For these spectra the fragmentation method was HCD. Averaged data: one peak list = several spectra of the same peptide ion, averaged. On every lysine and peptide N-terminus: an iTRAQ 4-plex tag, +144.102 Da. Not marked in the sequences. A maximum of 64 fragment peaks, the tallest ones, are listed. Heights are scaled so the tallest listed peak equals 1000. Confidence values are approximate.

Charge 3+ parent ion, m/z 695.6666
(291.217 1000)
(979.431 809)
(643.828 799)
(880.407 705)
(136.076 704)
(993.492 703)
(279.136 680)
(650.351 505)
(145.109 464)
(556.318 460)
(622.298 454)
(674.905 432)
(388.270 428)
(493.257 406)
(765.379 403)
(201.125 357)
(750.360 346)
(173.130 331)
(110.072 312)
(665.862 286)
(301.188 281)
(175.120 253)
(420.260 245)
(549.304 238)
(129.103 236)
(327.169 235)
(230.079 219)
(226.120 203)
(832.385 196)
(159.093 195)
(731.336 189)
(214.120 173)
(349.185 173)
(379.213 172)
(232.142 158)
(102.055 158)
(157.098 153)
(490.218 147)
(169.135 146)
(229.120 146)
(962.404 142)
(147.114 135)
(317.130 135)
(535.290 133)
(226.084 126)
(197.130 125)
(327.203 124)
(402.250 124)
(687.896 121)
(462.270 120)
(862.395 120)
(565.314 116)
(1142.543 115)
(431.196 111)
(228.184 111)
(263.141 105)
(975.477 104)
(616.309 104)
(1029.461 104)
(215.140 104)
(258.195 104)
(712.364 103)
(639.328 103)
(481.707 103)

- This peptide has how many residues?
  The peptide is 17 residues long.

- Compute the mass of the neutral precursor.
  Neutral mass = 3 × (m/z − 1.00728) = 2083.978 Da.

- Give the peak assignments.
  y_1 (175.120), y_3 (349.185), y_4 (462.270), y_5 (549.304), y_6 (650.351), y_7 (765.379), y_8 (880.407), y_9 (993.492), b_1 (232.142), b_2 (379.213), b_3 (493.257), b_4 (622.298), b_5 (750.360), b_7 (979.431), y_8-18 (862.395), y_9-18 (975.477), b_7-17 (962.404), immonium E (102.055), tag ion (145.109)

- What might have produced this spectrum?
  SFNEQNDILDDTSLSSR
Probability correct: 99%

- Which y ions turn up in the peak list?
  y1, y3, y4, y5, y6, y7, y8 and y9.

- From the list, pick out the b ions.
  b1, b2, b3, b4, b5 and b7.

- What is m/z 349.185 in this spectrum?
  Ion y_3 is the peak at m/z 349.185: the last 3 residues (SSR), charge 1+.